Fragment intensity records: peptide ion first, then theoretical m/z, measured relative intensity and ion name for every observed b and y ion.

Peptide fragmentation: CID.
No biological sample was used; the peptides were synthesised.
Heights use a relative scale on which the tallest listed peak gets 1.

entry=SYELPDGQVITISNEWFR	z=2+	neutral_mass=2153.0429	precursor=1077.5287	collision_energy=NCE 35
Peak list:
322.187,0.020 [y2]  380.145,0.080 [b3]  493.229,0.050 [b4]  508.267,0.050 [y3]  637.309,0.030 [y4]  705.309,0.020 [b6]  751.352,0.100 [y5]  762.330,0.020 [b7]
831.418,1.000 [y14^2]  838.384,0.910 [y6]  887.960,0.460 [y15^2]  890.389,0.080 [b8]  951.468,0.190 [y7]  952.481,0.090 [y16^2]  989.457,0.160 [b9]  1034.013,0.030 [y17^2]
1052.516,0.670 [y8]  1102.542,0.180 [b10]  1165.600,0.390 [y9]  1203.589,0.090 [b11]  1264.668,0.190 [y10]  1316.673,0.270 [b12]  1392.727,0.040 [y11]  1403.705,0.030 [b13]
1449.749,0.130 [y12]  1517.748,0.020 [b14]  1564.775,0.040 [y13]  1646.791,0.040 [b15]  1661.828,0.580 [y14]  1774.912,0.020 [y15]  1832.870,0.020 [b16]  1979.938,0.020 [b17]

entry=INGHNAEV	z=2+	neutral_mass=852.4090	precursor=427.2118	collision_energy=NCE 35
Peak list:
228.134,0.050 [b2]  247.129,0.030 [y2]  304.151,0.020 [b6^2]  318.166,0.030 [y3]  368.672,1.000 [b7^2]  370.670,0.040 [y7^2]  536.258,0.010 [b5]  607.295,0.210 [b6]
626.289,0.100 [y6]  736.337,0.270 [b7]  740.332,0.040 [y7]

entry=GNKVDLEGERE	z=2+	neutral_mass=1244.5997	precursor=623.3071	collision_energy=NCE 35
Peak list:
300.167,0.060 [b3]  304.162,0.100 [y2]  399.235,0.350 [b4]  433.204,0.030 [y3]  471.730,0.020 [b9^2]  490.226,0.450 [y4]  514.262,0.190 [b5]  537.775,0.500 [y9^2]
549.781,0.170 [b10^2]  594.796,0.040 [y10^2]  732.352,0.370 [y6]  756.389,0.120 [b7]  847.379,1.000 [y7]  942.453,0.040 [b9]  946.448,0.630 [y8]  1074.543,0.030 [y9]

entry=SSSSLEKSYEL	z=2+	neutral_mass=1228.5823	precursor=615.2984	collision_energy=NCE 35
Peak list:
261.145,0.060 [y2]  262.103,0.020 [b3]  349.135,0.010 [b4]  360.182,0.020 [b7^2]  384.692,0.050 [y6^2]  424.208,0.060 [y3]  441.234,0.060 [y7^2]  462.219,0.090 [b5]
484.750,0.050 [y8^2]  485.230,0.030 [b9^2]  511.240,0.080 [y4]  528.266,0.100 [y9^2]  549.751,1.000 [b10^2]  571.782,0.090 [y10^2]  591.262,0.160 [b6]  639.335,0.190 [y5]
719.357,0.120 [b7]  768.377,0.320 [y6]  806.389,0.120 [b8]  881.461,0.100 [y7]  968.494,0.120 [y8]  969.452,0.460 [b9]  1055.526,0.090 [y9]  1098.495,0.430 [b10]

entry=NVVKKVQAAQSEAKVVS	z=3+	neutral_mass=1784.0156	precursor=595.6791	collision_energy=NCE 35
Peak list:
205.118,0.043 [y2]  214.119,0.085 [b2]  304.187,0.021 [y3]  313.187,0.085 [b3]  398.756,0.064 [b7^2]  432.282,0.043 [y4]  434.274,0.021 [b8^2]  469.793,0.043 [b9^2]
495.267,0.021 [y10^2]  503.319,0.128 [y5]  533.822,0.213 [b10^2]  559.296,0.043 [y11^2]  569.377,0.255 [b5]  577.338,0.234 [b11^2]  632.361,0.085 [y6]  641.859,0.149 [b12^2]
668.445,0.128 [b6]  672.878,0.085 [y13^2]  677.378,0.362 [b13^2]  719.393,0.213 [y7]  736.925,0.255 [y14^2]  741.425,1.000 [b14^2]  786.459,0.788 [y15^2]  790.960,0.702 [b15^2]
796.504,0.043 [b7]  835.994,0.043 [y16^2]  840.494,0.511 [b16^2]  847.452,0.085 [y8]  867.541,0.021 [b8]  918.489,0.064 [y9]  938.578,0.043 [b9]  989.526,0.043 [y10]

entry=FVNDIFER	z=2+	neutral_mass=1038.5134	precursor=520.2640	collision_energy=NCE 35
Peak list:
175.119,0.040 [y1]  247.144,0.180 [b2]  304.162,0.040 [y2]  361.187,0.050 [b3]  397.196,0.050 [y6^2]  446.730,0.070 [y7^2]  451.230,0.270 [y3]  476.214,0.080 [b4]
564.314,0.110 [y4]  589.298,0.080 [b5]  679.341,0.160 [y5]  736.366,0.020 [b6]  793.384,1.000 [y6]  865.409,0.030 [b7]  892.452,0.030 [y7]

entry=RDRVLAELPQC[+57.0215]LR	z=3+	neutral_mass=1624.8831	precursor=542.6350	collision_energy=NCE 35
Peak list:
175.119,0.137 [y1]  214.622,0.110 [b3^2]  272.135,0.178 [b2]  288.203,0.096 [y2]  320.698,0.041 [b5^2]  337.176,0.260 [y5^2]  356.217,0.137 [b6^2]  393.718,0.137 [y6^2]
420.738,0.562 [b7^2]  428.236,0.055 [b3]  448.234,0.096 [y3]  458.239,0.096 [y7^2]  477.280,0.658 [b8^2]  493.758,0.151 [y8^2]  525.806,0.589 [b9^2]  527.305,0.123 [b4]
576.292,0.233 [y4]  589.836,0.411 [b10^2]  599.834,0.068 [y10^2]  640.389,0.041 [b5]  669.851,0.356 [b11^2]  673.345,1.000 [y5]  677.885,0.356 [y11^2]  711.426,0.068 [b6]
726.393,0.233 [b12^2]  735.398,0.137 [y12^2]  786.429,0.384 [y6]  840.469,0.041 [b7]  915.472,0.096 [y7]  953.553,0.068 [b8]  986.509,0.068 [y8]  1099.593,0.055 [y9]
1198.661,0.041 [y10]

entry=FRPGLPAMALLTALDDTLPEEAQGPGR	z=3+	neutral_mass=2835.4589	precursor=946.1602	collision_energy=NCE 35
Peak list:
286.171,0.030 [b5^2]  293.159,0.020 [y6^2]  304.177,0.020 [b2]  329.193,0.040 [y3]  357.680,0.050 [y7^2]  370.216,0.020 [b7^2]  386.215,0.150 [y4]  401.230,0.040 [b3]
422.201,0.030 [y8^2]  435.736,0.040 [b8^2]  458.251,0.040 [b4]  470.728,0.120 [y9^2]  471.255,0.170 [b9^2]  514.273,0.100 [y5]  527.797,0.090 [b10^2]  571.335,0.080 [b5]
577.794,0.030 [y11^2]  584.339,0.050 [b11^2]  585.310,0.300 [y6]  634.863,0.080 [b12^2]  635.307,0.030 [y12^2]  668.388,0.030 [b6]  670.381,0.130 [b13^2]  692.821,0.030 [y13^2]
714.353,0.210 [y7]  726.923,0.140 [b14^2]  739.425,0.100 [b7]  749.363,0.050 [y14^2]  784.881,0.340 [y15^2]  835.405,0.090 [y16^2]  841.950,0.310 [b16^2]  843.396,0.090 [y8]
870.465,0.260 [b8]  891.947,0.120 [y17^2]  892.474,0.510 [b17^2]  940.448,1.000 [y9]  941.503,0.170 [b9]  984.008,0.130 [y19^2]  997.543,0.190 [b19^2]  1049.528,0.040 [y20^2]
1053.532,0.250 [y10]  1054.587,0.200 [b10]  1062.064,0.120 [b20^2]  1085.046,0.070 [y21^2]  1126.585,0.210 [b21^2]  1133.573,0.070 [y22^2]  1154.580,0.320 [y11]  1162.104,0.150 [b22^2]
1167.671,0.200 [b11]  1190.115,0.100 [y23^2]  1218.626,0.160 [y24^2]  1226.133,0.590 [b23^2]  1254.644,0.220 [b24^2]  1267.152,0.050 [y25^2]  1268.718,0.090 [b12]  1269.607,0.170 [y12]
1303.170,0.090 [b25^2]  1331.681,0.090 [b26^2]  1339.755,0.040 [b13]  1384.634,0.080 [y13]  1452.840,0.030 [b14]  1497.718,0.060 [y14]  1567.866,0.060 [b15]  1568.755,0.080 [y15]
1669.803,0.010 [y16]  1682.893,0.010 [b16]  1783.941,0.020 [b17]  1897.025,0.050 [b18]

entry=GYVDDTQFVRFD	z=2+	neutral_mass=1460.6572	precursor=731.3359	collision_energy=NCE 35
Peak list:
221.092,0.020 [b2]  281.113,0.120 [y2]  320.160,0.050 [b3]  435.187,0.030 [b4]  437.214,1.000 [y3]  536.283,0.200 [y4]  550.214,0.060 [b5]  571.759,0.020 [y9^2]
591.283,0.300 [b10^2]  621.293,0.160 [y10^2]  651.262,0.160 [b6]  664.817,0.440 [b11^2]  683.351,0.280 [y5]  702.825,0.120 [y11^2]  779.321,0.110 [b7]  811.410,0.270 [y6]
912.457,0.220 [y7]  926.389,0.140 [b8]  1025.457,0.710 [b9]  1027.484,0.120 [y8]  1142.511,0.200 [y9]  1181.559,0.400 [b10]  1241.580,0.040 [y10]

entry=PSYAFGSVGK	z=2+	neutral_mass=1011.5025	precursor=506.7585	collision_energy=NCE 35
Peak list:
147.113,0.020 [y1]  185.092,0.580 [b2]  204.134,0.080 [y2]  303.203,0.040 [y3]  333.184,0.020 [y7^2]  348.155,0.210 [b3]  390.235,0.070 [y4]  414.716,0.090 [y8^2]
419.193,0.210 [b4]  447.256,0.330 [y5]  458.232,0.260 [y9^2]  566.261,0.100 [b5]  594.325,0.560 [y6]  623.282,0.040 [b6]  665.362,0.570 [y7]  710.314,0.030 [b7]
809.383,0.020 [b8]  828.425,1.000 [y8]  866.404,0.030 [b9]  915.457,0.460 [y9]

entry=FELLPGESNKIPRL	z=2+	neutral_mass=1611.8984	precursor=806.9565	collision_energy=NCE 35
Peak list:
277.118,0.140 [b2]  385.256,0.120 [y3]  390.202,0.180 [b3]  498.340,0.060 [y4]  503.286,0.040 [b4]  555.817,0.420 [y10^2]  612.359,0.130 [y11^2]  614.832,0.010 [b11^2]
626.435,0.020 [y5]  663.359,0.010 [b12^2]  668.901,0.140 [y12^2]  733.422,0.030 [y13^2]  740.478,0.020 [y6]  741.409,0.060 [b13^2]  786.403,0.020 [b7]  827.510,0.070 [y7]
956.552,0.020 [y8]  1013.574,0.050 [y9]  1110.627,1.000 [y10]  1115.573,0.020 [b10]  1223.711,0.030 [y11]  1228.657,0.100 [b11]  1336.795,0.010 [y12]

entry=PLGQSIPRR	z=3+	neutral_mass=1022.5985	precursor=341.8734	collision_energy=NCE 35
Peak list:
175.119,0.010 [y1]  211.144,0.060 [b2]  214.640,0.020 [y3^2]  378.727,0.010 [y6^2]  407.238,1.000 [y7^2]  428.273,0.040 [y3]  463.780,0.640 [y8^2]  483.256,0.010 [b5]

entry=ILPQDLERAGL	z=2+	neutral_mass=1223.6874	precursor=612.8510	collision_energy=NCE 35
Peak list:
227.175,0.020 [b2]  416.262,0.020 [y4]  483.274,0.050 [b8^2]  499.767,1.000 [y9^2]  518.793,0.030 [b9^2]  545.304,0.050 [y5]  547.304,0.040 [b10^2]  556.309,0.020 [y10^2]
567.314,0.020 [b5]  773.415,0.020 [y7]  965.541,0.070 [b8]  998.527,0.070 [y9]

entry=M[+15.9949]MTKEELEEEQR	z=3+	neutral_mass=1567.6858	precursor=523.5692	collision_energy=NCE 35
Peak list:
175.119,0.093 [y1]  254.617,0.023 [b4^2]  279.083,0.186 [b2]  281.135,0.047 [y4^2]  303.178,0.302 [y2]  319.138,0.047 [b5^2]  345.656,0.093 [y5^2]  380.131,0.070 [b3]
383.659,0.116 [b6^2]  402.198,0.140 [y6^2]  432.220,0.419 [y3]  440.201,0.465 [b7^2]  504.722,0.698 [b8^2]  561.263,0.977 [y4]  569.244,0.233 [b9^2]  595.288,0.093 [y9^2]
633.765,0.140 [b10^2]  637.268,0.372 [b5]  645.812,1.000 [y10^2]  690.305,0.744 [y5]  697.794,0.047 [b11^2]  711.332,0.233 [y11^2]  766.311,0.302 [b6]  803.389,0.093 [y6]
879.395,0.256 [b7]  1008.438,0.093 [b8]